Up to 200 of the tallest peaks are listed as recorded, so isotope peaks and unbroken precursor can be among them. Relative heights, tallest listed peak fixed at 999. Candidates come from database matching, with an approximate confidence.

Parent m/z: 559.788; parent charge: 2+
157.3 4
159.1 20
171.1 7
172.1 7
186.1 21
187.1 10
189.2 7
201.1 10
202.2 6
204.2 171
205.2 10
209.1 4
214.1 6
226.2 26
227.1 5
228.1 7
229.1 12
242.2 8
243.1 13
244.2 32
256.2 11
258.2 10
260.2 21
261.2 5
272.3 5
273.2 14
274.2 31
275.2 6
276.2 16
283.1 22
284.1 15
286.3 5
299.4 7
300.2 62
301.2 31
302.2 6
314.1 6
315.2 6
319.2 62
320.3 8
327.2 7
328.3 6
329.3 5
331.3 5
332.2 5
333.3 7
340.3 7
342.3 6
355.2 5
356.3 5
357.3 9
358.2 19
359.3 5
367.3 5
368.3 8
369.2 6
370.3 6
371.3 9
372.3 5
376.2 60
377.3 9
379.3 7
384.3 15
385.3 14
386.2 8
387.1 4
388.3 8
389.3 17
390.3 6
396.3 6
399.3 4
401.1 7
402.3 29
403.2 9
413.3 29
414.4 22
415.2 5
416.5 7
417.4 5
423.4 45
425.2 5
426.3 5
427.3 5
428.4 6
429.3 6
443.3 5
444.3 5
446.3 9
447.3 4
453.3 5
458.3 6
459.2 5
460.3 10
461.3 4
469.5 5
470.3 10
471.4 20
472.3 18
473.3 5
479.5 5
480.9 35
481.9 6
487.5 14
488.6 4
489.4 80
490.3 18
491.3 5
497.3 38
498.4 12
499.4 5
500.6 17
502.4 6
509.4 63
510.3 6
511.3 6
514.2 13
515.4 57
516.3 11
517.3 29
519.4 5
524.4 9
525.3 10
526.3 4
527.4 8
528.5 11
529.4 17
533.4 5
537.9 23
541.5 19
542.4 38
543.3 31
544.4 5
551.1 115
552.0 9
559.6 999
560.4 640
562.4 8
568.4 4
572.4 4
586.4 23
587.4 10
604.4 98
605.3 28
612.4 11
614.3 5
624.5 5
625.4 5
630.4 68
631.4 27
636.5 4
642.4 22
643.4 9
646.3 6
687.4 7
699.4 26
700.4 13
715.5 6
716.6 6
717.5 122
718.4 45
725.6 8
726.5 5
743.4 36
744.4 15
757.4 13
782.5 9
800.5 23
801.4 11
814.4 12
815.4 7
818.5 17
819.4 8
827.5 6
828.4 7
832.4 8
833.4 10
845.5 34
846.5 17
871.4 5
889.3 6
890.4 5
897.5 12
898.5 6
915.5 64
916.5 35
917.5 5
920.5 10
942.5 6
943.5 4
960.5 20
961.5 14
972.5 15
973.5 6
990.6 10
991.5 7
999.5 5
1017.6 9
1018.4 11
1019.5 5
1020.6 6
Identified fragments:
204.2  y2 +GK
489.4  y5 +GDL
604.4  y6 +D
717.5  y7 +L
845.5  y8 +K
423.4  y8^2
274.2  b3 +DSA
402.3  b4 +K
515.4  b5 +L
630.4  b6 +D
687.4  b7 +G
915.5  b9 +DL
972.5  b10 +G
586.4  y6-H2O
699.4  y7-H2O
827.5  y8-H2O
256.2  b3-H2O
384.3  b4-H2O
497.3  b5-H2O
612.4  b6-H2O
897.5  b9-H2O
551.1  precursor-H2O^2
403.2  b4+i
490.3  y5+i
498.4  b5-H2O+i
516.3  b5+i
587.4  y6-H2O+i
605.3  y6+i
631.4  b6+i
700.4  y7-H2O+i
718.4  y7+i
846.5  y8+i
898.5  b9-H2O+i
973.5  b10+i
ID: DSAKLDGDLGK
Est. probability: 0.70
Not ruled out: DSAKLDGLDGK (confidence 0.30)
These differ by one swap of neighbours.

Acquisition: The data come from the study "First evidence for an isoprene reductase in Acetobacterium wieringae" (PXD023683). Sample details: organism: enrichment culture (Acetobacterium wieringae and Comamonas sp.); material: cells; medium: H2/bicarbonate minimal medium; treatment: isoprene; time: 10 days. The proteins underwent trypsin digestion. The fragmentation method was HCD, and the measurements were made on Orbitrap Fusion Lumos. Low-resolution MS/MS; allow 0.5 m/z on fragment masses.